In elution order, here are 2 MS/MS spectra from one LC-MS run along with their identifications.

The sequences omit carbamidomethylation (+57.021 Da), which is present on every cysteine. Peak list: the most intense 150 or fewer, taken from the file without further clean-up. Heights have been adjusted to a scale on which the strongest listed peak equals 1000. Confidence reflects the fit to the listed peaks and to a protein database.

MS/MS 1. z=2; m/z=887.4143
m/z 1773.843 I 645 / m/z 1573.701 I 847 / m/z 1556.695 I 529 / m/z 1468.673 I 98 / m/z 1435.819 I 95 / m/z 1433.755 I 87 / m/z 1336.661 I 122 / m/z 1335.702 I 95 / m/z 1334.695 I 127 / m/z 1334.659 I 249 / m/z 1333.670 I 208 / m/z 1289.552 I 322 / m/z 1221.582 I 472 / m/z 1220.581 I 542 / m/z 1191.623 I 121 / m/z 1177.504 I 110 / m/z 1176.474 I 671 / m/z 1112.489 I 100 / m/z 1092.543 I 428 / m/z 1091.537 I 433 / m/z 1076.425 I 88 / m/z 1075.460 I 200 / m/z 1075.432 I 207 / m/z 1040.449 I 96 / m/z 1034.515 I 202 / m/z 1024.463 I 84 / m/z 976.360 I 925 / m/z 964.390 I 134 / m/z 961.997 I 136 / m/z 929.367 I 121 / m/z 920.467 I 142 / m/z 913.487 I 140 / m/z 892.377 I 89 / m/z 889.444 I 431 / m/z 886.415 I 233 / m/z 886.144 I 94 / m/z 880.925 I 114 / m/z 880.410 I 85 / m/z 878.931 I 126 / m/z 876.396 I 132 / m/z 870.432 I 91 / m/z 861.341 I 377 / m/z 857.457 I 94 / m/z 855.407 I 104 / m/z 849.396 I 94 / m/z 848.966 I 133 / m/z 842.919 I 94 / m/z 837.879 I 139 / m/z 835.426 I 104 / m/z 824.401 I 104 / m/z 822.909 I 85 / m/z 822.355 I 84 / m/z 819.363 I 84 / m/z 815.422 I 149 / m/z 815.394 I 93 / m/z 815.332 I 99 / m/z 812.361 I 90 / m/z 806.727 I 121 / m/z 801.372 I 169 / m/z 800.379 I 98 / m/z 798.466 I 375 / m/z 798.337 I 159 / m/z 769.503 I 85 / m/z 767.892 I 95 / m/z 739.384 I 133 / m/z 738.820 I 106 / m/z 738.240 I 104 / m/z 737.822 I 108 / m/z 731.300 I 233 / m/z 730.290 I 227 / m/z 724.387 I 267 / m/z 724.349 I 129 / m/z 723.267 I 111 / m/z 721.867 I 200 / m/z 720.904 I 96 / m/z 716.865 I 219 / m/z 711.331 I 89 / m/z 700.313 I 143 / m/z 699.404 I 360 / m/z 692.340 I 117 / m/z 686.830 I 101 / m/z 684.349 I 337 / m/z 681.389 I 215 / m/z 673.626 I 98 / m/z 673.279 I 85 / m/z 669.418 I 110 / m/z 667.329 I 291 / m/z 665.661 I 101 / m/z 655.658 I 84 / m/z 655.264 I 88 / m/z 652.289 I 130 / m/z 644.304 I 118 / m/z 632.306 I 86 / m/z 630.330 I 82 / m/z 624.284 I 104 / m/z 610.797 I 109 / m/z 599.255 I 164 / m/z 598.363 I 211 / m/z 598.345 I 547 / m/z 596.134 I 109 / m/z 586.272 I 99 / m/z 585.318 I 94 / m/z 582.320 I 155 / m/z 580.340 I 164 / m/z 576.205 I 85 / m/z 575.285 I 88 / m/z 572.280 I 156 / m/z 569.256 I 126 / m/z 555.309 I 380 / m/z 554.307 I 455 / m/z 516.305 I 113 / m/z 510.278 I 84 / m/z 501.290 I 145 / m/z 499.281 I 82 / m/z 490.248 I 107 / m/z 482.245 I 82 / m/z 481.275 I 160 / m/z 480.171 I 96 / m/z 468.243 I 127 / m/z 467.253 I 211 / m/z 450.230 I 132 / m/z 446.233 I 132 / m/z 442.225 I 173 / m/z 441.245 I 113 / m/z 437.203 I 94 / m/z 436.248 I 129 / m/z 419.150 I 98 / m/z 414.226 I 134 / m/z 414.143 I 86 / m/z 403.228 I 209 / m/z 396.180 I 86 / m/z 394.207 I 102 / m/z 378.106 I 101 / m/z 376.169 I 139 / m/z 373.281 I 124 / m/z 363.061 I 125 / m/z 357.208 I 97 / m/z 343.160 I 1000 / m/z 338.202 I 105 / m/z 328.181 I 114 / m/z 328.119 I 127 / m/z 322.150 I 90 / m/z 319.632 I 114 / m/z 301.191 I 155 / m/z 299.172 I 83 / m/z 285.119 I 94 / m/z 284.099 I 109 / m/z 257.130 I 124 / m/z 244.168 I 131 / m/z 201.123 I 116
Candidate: TVVGQITVDMMYGGM(ox)R
How sure: 95%
Identified fragments: 322.150 = y2, 599.255 = y5, 730.290 = y6, 861.341 = y7, 976.360 = y8, 1075.432 = y9, 1176.474 = y10, 1289.552 = y11, 737.822 = y13²⁺, 1573.701 = y14, 201.123 = b2, 357.208 = b4, 598.363 = b6, 699.404 = b7, 798.466 = b8, 913.487 = b9, 480.171 = y8-NH3²⁺, 700.313 = y12-H2O²⁺, 1556.695 = y14-NH3, 467.253 = b5-H2O, 468.243 = b5-NH3, 580.340 = b6-H2O, 681.389 = b7-H2O

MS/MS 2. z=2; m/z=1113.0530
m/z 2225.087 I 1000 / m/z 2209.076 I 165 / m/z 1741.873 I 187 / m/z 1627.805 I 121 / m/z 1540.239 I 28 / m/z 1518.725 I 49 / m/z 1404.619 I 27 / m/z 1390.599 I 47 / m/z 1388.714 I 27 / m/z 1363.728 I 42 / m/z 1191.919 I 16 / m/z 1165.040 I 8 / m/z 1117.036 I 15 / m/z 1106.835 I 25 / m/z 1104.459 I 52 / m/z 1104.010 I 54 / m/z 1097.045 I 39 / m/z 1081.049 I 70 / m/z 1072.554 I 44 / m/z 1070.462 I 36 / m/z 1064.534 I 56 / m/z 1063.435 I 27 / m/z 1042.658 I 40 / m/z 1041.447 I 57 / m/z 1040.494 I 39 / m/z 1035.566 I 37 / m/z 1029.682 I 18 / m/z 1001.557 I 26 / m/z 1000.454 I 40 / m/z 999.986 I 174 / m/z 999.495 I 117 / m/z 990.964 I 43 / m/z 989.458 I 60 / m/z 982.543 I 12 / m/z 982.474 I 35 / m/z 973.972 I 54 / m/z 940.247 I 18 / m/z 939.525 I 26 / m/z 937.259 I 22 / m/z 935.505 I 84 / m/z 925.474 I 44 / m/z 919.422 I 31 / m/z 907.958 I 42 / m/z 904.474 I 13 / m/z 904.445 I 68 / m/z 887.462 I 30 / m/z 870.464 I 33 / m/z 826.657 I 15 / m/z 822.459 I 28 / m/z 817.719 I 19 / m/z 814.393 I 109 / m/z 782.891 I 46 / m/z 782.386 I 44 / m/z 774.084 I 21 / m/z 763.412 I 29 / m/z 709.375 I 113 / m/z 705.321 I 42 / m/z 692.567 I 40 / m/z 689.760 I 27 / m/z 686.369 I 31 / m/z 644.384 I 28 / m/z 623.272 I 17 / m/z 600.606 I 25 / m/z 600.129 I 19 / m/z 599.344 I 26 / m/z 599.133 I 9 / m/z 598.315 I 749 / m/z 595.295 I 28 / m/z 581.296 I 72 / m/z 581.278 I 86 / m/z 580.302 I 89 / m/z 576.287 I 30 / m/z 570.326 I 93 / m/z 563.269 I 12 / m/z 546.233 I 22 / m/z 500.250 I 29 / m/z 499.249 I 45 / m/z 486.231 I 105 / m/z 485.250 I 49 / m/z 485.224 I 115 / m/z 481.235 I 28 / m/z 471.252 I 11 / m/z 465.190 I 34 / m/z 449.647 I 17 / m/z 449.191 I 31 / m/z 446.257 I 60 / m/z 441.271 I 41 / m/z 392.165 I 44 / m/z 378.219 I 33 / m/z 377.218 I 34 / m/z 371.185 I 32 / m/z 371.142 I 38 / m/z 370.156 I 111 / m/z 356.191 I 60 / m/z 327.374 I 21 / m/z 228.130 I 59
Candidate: VQQELPFM(ox)ATENIIM(ox)AMVK
How sure: 90%
Other possibilities: VQQELPFM(ox)ATENIIMAM(ox)VK (confidence 5%)
Identified fragments (top candidate): 377.218 = y3, 595.295 = y5, 935.505 = y8, 1064.534 = y9, 1627.805 = y14, 814.393 = y14²⁺, 999.495 = y17²⁺, 228.130 = b2, 356.191 = b3, 485.224 = b4, 598.315 = b5, 989.458 = b8, 1404.619 = b12, 990.964 = y17-NH3²⁺, 580.302 = b5-H2O, 581.296 = b5-NH3, 925.474 = b8-CH4SO, 1081.049 = prec-CH4SO²⁺, 2225.087 = prec, 499.249 = internal QQEL, 500.250 = internal QQEL isotope

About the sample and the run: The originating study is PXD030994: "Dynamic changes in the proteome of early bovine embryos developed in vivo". The sample derives from Bos taurus. Embryo pools lysed, reduced, alkylated and Trypsin/LysC digested with PreOmics iST kit; one embryo-equivalent (~300 ng) on Aurora C18 nanoLC column, 120 min gradient, timsTOF Pro DDA-PASEF; spectral counting quantification. Conditions of this sample: strain: Holstein (donor dams); material: pooled embryos; setting: developed in vivo; time: 8-12 cell stage. The proteins were cleaved with trypsin. Spectra from timsTOF Pro.